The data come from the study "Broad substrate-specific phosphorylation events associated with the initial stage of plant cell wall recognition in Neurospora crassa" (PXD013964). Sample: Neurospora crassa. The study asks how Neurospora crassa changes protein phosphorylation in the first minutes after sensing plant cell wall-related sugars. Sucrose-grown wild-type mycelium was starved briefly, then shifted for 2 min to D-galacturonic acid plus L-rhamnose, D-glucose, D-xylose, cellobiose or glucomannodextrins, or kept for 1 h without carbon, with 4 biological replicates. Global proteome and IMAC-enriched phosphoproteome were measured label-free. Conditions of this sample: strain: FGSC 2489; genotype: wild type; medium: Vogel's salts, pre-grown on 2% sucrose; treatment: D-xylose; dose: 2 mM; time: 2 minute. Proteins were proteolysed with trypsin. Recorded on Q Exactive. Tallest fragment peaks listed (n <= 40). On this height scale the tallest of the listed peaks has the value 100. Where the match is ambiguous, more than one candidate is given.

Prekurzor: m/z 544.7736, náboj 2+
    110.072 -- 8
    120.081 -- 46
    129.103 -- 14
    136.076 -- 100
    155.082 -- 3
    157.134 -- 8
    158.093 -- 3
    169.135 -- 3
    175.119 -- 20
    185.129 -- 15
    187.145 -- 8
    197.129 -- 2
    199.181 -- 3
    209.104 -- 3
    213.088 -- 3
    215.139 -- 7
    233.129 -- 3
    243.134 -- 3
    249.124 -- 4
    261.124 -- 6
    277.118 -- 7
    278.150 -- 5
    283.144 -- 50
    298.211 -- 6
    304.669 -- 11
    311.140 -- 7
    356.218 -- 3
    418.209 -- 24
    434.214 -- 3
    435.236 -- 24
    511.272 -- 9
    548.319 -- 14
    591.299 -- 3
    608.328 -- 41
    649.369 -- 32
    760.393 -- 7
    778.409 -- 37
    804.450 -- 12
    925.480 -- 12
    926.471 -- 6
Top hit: YFETLPYR
Estimated probability: 0.99
Formula: C53H73N11O14
Error: -1.1 ppm
Share of listed intensity explained: 72%
Bond coverage: 6 of 7
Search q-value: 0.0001
From protein: Putative serine hydroxymethyltransferase, mitochondrial (cbs-2, Q7S5N8)
Order not fixed by the main ion series: P6-Y7
Annotation:
120.081 → imm(F)
136.076 → imm(Y)
158.093 → y1-NH3
175.119 → y1
187.145 → int. TL-CO
197.129 → int. TL-H2O
215.139 → int. TL
233.129 → int. PY-CO
249.124 → int. FE-CO
261.124 → int. PY
277.118 → int. FE
283.144 → a2
311.140 → b2
418.209 → y3-NH3
435.236 → y3
548.319 → y4
649.369 → y5
760.393 → y6-H2O
778.409 → y6
925.480 → y7